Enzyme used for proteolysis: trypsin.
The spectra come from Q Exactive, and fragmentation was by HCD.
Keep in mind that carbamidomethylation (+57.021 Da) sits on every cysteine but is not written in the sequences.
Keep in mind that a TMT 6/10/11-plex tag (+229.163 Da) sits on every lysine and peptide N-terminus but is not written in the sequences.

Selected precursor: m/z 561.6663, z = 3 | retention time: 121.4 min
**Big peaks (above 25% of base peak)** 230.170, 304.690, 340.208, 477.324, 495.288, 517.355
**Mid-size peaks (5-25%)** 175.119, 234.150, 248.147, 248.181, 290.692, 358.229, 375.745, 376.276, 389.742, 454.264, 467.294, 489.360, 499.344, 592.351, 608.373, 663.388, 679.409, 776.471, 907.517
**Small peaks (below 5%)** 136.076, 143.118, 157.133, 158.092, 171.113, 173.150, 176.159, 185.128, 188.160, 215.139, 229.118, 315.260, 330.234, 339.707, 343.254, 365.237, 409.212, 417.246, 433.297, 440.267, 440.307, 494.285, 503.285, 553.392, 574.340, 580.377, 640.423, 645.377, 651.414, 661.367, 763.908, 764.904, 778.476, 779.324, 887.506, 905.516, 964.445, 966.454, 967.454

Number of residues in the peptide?
Residue count: 11.

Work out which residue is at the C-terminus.
Lysine (K)

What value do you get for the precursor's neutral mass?
1681.977 Da, from (m/z − 1.00728) × 3.

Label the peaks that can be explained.
y1 376.28 | y2 477.32 | y3 592.35 | y4 663.39 | y5 776.47 | y6 905.52 | b1 358.23 | b2 495.29 | b2(2+) 248.15 | b3 608.37 | b3(2+) 304.69 | b4 679.41 | b4(2+) 340.21 | b5 778.48 | b5(2+) 389.74 | b6 907.52 | b6(2+) 454.26 | y3-H2O 574.34 | y4-H2O 645.38 | y6-H2O 887.51 | y7-NH3(2+) 494.29 | a1 330.23 | a2 467.29 | a3 580.38 | a4 651.41 | int. AV-CO 143.12 | int. LA-CO 157.13 | int. AV 171.11 | int. LA 185.13 | int. VE 229.12 | whole tag 230.17

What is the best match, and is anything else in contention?
QHLAVELADTK 99%

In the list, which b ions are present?
b1, b2, b3, b4, b5 and b6.